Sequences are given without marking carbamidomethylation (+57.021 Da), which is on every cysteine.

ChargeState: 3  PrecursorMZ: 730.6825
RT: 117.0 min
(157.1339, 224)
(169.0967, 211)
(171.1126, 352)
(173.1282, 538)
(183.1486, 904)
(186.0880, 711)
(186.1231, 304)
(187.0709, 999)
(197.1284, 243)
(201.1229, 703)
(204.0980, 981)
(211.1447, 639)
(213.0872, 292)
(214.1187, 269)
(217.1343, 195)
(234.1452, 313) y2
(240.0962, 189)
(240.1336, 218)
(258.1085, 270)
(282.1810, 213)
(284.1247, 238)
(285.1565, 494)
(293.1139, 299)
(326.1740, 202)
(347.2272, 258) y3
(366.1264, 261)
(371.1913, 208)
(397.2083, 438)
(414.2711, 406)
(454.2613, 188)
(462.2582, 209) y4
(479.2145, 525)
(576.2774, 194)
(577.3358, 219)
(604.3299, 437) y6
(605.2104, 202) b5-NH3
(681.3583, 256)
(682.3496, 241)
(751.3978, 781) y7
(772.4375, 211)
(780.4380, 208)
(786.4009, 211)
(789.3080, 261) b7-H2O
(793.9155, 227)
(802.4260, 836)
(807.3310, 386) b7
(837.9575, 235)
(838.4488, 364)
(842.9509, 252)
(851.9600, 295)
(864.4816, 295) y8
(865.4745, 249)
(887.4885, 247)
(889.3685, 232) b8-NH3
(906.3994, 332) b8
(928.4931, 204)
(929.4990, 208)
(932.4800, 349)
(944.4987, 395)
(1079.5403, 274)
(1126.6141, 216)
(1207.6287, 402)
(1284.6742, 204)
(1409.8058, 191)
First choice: QNYDTGQVYEQLFAADLSK (confidence 0.90)
PTMs: none; Formula: C97H144N24O34; Monoisotopic mass: 2189.0277 Da; Explained intensity: 17%; Backbone bonds with an ion: 8 of 18; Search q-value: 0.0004; Protein: ABC-type dipeptide/oligopeptide/nickel transport system, substrate binding protein (dppA, Q1LEI6); Location: 70-88; Measured neutral mass: 2189.026 Da; Residues whose order the peaks leave open: Q1-Q7, Y9-Q11, S18-K19

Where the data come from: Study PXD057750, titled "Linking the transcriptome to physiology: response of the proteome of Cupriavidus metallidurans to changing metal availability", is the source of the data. The specimen is from Cupriavidus metallidurans CH34. Cupriavidus metallidurans CH34 and its plasmid-free derivative AE104 were challenged with a toxic metal mix or starved of metals with EDTA and compared with untreated controls. Label-free bottom-up proteomics measured the proteome changes after 3 hours (1.5 cell duplications), in soluble and membrane fractions. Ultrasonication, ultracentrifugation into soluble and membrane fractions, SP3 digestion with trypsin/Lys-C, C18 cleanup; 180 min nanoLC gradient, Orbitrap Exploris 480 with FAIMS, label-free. Conditions of this sample: medium: Tris-buffered mineral salt medium with sodium gluconate. Peptides were produced with trypsin as the protease. Mass spectrometer: Orbitrap Exploris 480. Fragmentation method: HCD.